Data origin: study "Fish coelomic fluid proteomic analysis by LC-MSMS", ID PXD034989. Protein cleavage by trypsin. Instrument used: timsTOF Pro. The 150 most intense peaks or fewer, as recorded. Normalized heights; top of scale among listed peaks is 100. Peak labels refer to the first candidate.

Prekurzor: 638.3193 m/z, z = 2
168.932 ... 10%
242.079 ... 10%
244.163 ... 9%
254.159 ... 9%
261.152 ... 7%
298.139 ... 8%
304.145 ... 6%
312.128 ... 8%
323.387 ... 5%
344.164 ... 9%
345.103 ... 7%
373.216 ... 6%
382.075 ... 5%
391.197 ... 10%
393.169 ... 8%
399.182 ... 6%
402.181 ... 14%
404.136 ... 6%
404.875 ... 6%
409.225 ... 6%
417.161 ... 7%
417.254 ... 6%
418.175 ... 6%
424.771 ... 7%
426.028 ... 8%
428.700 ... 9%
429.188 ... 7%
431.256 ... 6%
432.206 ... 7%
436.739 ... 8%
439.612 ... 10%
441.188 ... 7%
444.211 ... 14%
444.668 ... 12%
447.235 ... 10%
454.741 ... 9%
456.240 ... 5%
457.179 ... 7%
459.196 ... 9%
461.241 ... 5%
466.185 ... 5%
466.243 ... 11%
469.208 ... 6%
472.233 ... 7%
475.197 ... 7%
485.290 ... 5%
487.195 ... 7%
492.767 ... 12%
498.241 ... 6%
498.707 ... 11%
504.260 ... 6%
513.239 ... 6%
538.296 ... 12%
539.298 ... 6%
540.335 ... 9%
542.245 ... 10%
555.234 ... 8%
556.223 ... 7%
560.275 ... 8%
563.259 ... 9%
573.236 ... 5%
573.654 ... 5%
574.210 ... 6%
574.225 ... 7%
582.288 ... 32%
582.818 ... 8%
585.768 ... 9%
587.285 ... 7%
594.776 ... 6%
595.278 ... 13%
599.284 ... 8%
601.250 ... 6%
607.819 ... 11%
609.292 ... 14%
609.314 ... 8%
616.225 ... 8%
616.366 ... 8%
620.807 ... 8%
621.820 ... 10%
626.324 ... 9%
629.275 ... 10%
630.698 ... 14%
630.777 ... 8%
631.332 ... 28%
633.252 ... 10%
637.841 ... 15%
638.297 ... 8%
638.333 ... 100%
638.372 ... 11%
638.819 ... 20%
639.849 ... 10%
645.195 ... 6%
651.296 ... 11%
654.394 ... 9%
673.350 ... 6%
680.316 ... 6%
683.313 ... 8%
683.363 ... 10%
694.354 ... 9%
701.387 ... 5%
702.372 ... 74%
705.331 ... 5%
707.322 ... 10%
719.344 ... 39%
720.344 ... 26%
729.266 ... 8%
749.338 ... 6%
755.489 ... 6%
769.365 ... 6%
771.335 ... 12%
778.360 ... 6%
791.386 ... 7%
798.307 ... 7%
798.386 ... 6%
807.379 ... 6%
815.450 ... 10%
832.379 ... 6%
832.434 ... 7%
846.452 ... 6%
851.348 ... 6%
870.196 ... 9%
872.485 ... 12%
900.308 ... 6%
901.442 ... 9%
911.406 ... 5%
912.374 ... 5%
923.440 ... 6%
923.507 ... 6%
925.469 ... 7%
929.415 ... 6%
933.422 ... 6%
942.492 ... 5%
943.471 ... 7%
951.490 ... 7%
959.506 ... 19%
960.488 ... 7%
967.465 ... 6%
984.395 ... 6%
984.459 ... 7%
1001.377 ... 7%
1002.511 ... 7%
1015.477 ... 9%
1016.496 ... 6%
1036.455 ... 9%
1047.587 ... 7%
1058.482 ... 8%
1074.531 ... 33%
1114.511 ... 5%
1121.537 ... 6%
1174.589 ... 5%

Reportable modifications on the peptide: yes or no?
The answer is no.

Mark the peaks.
y(2) +NK	261.152
y(5) +SSF	582.288
y(6) +H	719.344
y(7) +I	832.434
y(8) +Q	960.488
y(10) +VD	1174.589
b(4)	444.211
b(6) +IH	694.354
b(7)++ +S	391.197
b(9) +SF	1015.477
y(8)-H2O	942.492
y(8)-NH3	943.471
y(8)-NH3++	472.233
y(9)-NH3	1058.482
b(3)-H2O	298.139
y(6) 13C	720.344

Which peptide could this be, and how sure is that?
TVDQIHSSFNK [99%]
Further peaks fit a co-eluting peptide: TTDSGLYQVHR (2+, m/z 638.82): y(5) 702.372, y(6) 815.450, y(8) 959.506, y(9) 1074.531